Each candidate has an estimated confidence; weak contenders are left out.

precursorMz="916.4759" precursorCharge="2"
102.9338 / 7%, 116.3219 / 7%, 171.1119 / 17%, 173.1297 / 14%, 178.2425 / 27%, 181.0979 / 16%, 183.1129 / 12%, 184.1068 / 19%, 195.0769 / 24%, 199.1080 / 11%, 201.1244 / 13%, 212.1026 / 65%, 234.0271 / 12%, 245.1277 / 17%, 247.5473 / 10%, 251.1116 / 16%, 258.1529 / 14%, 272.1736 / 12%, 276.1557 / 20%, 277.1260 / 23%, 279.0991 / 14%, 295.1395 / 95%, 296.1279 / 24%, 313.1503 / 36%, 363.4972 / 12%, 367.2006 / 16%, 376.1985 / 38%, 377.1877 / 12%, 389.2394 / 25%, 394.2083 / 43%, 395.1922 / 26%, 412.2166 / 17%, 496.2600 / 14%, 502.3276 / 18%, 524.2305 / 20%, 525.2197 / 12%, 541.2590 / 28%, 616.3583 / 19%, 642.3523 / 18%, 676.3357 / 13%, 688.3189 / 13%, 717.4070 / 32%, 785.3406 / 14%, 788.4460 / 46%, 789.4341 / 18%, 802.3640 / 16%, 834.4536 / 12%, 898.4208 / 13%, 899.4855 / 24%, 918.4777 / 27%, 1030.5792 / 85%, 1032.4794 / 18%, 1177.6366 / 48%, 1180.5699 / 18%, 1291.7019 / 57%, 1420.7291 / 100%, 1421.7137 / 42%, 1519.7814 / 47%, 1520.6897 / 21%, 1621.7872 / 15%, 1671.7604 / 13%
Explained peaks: y2 at 276.1557, y3 at 389.2394, y4 at 502.3276, y5 at 616.3583, y6 at 717.4070, y7 at 788.4460, y9 at 1030.5792, y10 at 1177.6366, y11 at 1291.7019, y12 at 1420.7291, y13 at 1519.7814, b2 at 212.1026, b3 at 313.1503, b4 at 412.2166, b5 at 541.2590, b7 at 802.3640, y8-H2O at 899.4855, b2-NH3 at 195.0769, b3-H2O at 295.1395, b3-NH3 at 296.1279, b4-H2O at 394.2083, b4-NH3 at 395.1922, b5-NH3 at 524.2305, b7-NH3 at 785.3406, b8-NH3 at 898.4208, a2 at 184.1068, int(PT-CO) at 171.1119, int(TV-CO) at 173.1297, int(PT-H2O) at 181.0979, int(TV-H2O) at 183.1129, int(PT) at 199.1080, int(TV) at 201.1244
Putative peptide: NPTVENFIEATNLLEK (confidence 0.99)
Modified residues: none
Elemental formula: C81H130N20O28
Mass error: +0.5 ppm
Matched intensity: 68%
Cleavages seen: 12 of 15
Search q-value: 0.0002
Measured neutral mass: 1830.937 Da
Order taken from the database: N1-P2, I8-E9, E15-K16

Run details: Experimental condition: organism: Saccharomyces cerevisiae. The enzyme used for digestion was trypsin. Ion dissociation was performed by HCD.